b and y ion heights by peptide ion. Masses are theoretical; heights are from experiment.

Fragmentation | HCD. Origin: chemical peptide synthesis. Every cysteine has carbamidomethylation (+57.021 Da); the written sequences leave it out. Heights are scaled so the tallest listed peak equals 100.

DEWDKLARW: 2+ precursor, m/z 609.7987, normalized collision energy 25
205.097	15	y(1)+
245.077	24	b(2)+
337.211	2	y(5)++
361.198	6	y(2)+
394.724	5	y(6)++
431.156	9	b(3)+
432.235	29	y(3)+
487.764	100	y(7)++
507.754	38	b(8)++
545.319	39	y(4)+
546.183	13	b(4)+
552.285	47	y(8)++
673.414	39	y(5)+
674.278	2	b(5)+
787.362	6	b(6)+
788.441	48	y(6)+
858.399	5	b(7)+
974.521	26	y(7)+
1014.500	5	b(8)+

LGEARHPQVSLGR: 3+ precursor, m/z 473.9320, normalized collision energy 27
171.113	6	b(2)+
175.119	2	y(1)+
232.140	1	y(2)+
300.155	2	b(3)+
330.195	1	y(6)++
332.680	6	b(6)++
345.224	2	y(3)+
378.722	100	y(7)++
381.206	2	b(7)++
432.257	17	y(4)+
445.236	18	b(8)++
447.251	2	y(8)++
494.770	5	b(9)++
525.302	4	y(9)++
527.294	9	b(5)+
531.325	31	y(5)+
538.286	2	b(10)++
560.820	18	y(10)++
623.339	2	b(12)++
625.342	23	y(11)++
653.852	75	y(12)++
659.383	10	y(6)+
664.353	57	b(6)+
756.436	6	y(7)+

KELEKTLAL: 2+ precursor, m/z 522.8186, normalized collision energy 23
132.102	48	y(1)+
203.139	52	y(2)+
258.145	11	b(2)+
371.229	15	b(3)+
421.753	17	b(7)++
457.271	95	b(8)++
500.271	26	b(4)+
545.366	18	y(5)+
628.366	18	b(5)+
674.408	15	y(6)+
729.414	9	b(6)+
787.492	83	y(7)+
842.498	43	b(7)+
913.535	38	b(8)+
916.535	100	y(8)+

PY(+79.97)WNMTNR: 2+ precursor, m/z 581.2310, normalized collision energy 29
175.119	12	y(1)+
289.162	7	y(2)+
341.090	77	b(2)+
390.210	20	y(3)+
521.250	17	y(4)+
527.169	15	b(3)+
635.293	36	y(5)+
641.212	13	b(4)+
772.252	7	b(5)+
821.372	100	y(6)+
873.300	1	b(6)+
987.343	1	b(7)+
1064.402	61	y(7)+

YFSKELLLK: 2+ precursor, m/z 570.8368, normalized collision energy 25
147.113	24	y(1)+
260.197	14	y(2)+
311.139	31	b(2)+
373.281	4	y(3)+
398.171	5	b(3)+
415.771	18	y(7)++
441.242	2	b(7)++
486.365	5	y(4)+
489.305	40	y(8)++
526.266	2	b(4)+
615.408	12	y(5)+
655.309	4	b(5)+
743.503	10	y(6)+
768.393	6	b(6)+
830.535	100	y(7)+
881.477	19	b(7)+
977.603	10	y(8)+
994.561	21	b(8)+